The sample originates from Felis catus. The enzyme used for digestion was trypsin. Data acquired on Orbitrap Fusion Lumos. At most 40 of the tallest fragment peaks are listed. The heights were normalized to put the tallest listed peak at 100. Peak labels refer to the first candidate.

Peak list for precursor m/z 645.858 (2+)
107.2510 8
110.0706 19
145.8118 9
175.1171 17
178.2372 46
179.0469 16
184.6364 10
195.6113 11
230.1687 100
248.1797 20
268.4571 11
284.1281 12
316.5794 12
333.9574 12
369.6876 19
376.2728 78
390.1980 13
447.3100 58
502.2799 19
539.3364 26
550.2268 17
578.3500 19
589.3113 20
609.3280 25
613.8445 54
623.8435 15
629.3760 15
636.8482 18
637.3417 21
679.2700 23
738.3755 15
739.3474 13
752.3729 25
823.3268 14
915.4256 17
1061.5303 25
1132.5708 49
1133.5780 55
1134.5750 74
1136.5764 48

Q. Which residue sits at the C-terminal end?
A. K (lysine).

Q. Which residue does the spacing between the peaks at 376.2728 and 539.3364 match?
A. The distance between the peaks is 163.0636, which fits the residue mass of tyrosine (Y), 163.0633.

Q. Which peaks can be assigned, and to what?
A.
cleaved tag 230.1687
y1+ 376.2728
b3+ 502.2799
y2+ 539.3364
b4+ 589.3113
parent-H2O++ 636.8482
parent-NH3++ 637.3417
b5+ 752.3729

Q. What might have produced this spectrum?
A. (tmt)-GTNSYYK(tmt) [fairly high]

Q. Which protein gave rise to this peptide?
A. Poly [ADP-ribose] polymerase (PARP1, A0ABI7WKR3), residues 777 to 783.

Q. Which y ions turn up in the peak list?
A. y1 and y2.